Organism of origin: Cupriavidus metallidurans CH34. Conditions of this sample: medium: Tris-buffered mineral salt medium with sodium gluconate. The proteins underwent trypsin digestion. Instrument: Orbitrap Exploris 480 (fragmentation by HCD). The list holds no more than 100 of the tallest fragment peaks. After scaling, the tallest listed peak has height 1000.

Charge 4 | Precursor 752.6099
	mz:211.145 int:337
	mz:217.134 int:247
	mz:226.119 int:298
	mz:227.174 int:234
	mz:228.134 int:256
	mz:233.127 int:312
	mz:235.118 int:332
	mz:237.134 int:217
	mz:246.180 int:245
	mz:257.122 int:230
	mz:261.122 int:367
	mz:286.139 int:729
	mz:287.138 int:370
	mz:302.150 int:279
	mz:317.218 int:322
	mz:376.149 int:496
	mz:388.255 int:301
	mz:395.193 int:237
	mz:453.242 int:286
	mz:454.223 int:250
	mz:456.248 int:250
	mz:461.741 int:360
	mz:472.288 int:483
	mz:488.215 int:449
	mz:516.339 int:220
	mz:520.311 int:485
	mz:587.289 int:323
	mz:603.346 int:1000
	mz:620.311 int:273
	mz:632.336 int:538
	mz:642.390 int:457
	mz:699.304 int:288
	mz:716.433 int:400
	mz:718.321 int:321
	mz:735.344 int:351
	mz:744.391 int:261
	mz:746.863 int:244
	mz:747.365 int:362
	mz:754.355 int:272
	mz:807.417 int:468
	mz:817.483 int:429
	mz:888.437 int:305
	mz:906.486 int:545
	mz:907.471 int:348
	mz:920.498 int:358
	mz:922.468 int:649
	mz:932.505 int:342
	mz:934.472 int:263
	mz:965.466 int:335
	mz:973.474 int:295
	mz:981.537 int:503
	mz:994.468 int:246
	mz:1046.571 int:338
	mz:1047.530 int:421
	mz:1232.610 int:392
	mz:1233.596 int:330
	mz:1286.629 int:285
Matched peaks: y6+ 603.35 | b3+ 286.14 | int(DPY) 376.15 | b5+ 488.22 | y8+ 817.48 | y7+ 716.43 | y12+ 1232.61 | y14++ isotope 747.37 | y9+ 932.51 | b6+ 587.29 | y3+ 317.22 | y4+ 388.26 | y2+ 246.18 | y14++ 746.86
Call: DAVMAVYSTFTTLDPYDANDTLSQAAVK
P(correct): 90%
Next best: -
Mods: none; Calculated mass: 3006.4168 Da; Intensity explained: 29%; Cleavages seen: 12 of 27; From protein: Glutathione-binding protein GsiB (dppA1b, Q1LNI5); Location: 33-60; Taxon: Cupriavidus metallidurans; Precursor neutral mass: 3006.410 Da; Order not fixed by the main ion series: D1-V3, M4-A5, Y7-D14, P15-Y16, D17-N19, S23-Q24, V27-K28